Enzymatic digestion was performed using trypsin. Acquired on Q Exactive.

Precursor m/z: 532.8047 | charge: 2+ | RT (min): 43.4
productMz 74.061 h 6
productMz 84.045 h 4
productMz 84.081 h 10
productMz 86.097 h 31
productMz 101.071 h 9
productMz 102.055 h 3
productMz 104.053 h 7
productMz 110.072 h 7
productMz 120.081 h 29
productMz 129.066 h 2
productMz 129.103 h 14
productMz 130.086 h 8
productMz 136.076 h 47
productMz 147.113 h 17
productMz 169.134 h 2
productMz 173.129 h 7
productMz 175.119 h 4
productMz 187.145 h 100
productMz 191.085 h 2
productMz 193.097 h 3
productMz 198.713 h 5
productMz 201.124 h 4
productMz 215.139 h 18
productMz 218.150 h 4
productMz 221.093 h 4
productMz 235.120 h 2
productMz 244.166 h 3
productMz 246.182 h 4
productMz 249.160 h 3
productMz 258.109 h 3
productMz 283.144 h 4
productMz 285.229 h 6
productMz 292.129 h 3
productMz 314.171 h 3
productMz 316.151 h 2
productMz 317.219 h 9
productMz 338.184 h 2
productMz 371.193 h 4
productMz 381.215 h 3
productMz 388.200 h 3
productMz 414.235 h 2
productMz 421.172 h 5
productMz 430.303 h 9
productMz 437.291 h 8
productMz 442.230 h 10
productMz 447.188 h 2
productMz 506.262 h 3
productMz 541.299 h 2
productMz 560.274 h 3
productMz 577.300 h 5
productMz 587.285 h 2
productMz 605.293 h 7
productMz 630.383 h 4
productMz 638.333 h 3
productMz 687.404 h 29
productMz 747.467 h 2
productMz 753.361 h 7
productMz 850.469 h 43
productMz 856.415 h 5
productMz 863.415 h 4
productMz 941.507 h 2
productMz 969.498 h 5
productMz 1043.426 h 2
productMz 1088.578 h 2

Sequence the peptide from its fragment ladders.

For the precursor at m/z 532.8047 in charge state 2+, the neutral mass is 1063.595 Da.

Beginning at water plus a proton (19.018), read the y ions from the C-terminus:
y1 147.113: +128.095 = K
y2 246.182: +99.069 = V
y3 317.219: +71.037 = A
y4 430.303: +113.084 = L/I
y6 630.383: +200.080 = a gap (could be A + E, in either order)
y7 687.404: +57.021 = G
y8 850.469: +163.065 = Y
Intact peptide (MH+) less the final y ion: 214.13 = a gap (could be L/I + T, in either order)

b ladder, read from the N-terminal end, beginning with a proton (1.007):
b2 215.139: +214.132 = a gap (could be L/I + T, in either order)
b ion 506.262: +291.123 = a gap (could be Q + Y, in either order)

Across the two ladders, b 506.262 to the complement of y 630.383: 71.04 = A
Across the two ladders, b 506.262 to the complement of y 430.303: 129.04 = E

Combined: <gap 214.132>YGAELAVK. These steps give only the mass of each gap. I and L are not distinguished.

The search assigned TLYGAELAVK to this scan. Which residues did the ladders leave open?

TL weighs 214.132, for the gap of 214.132.
The peptide's calculated mass is 1063.591 Da.

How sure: 0.99
Interpreted peaks: 187.15 (a(2)), 136.08 (imm. Y), 850.47 (y(8)), 86.10 (imm. L/I), 687.40 (y(7)), 215.14 (b(2)), 147.11 (y(1)), 129.10 (y(1)-H2O), 84.08 (imm. K-NH3), 317.22 (y(3)), 430.30 (y(4)), 101.07 (internal-GA-CO), 130.09 (y(1)-NH3), 74.06 (a(1)), 421.17 (internal-YGAE), 246.18 (y(2)), 221.09 (internal-YG), 84.05 (imm. E-H2O), 371.19 (internal-GAEL), 630.38 (y(6)), 314.17 (internal-AEL), 506.26 (b(5)), 292.13 (internal-YGA), 102.06 (imm. E), 258.11 (internal-GAE), 193.10 (internal-YG-CO), 129.07 (internal-GA)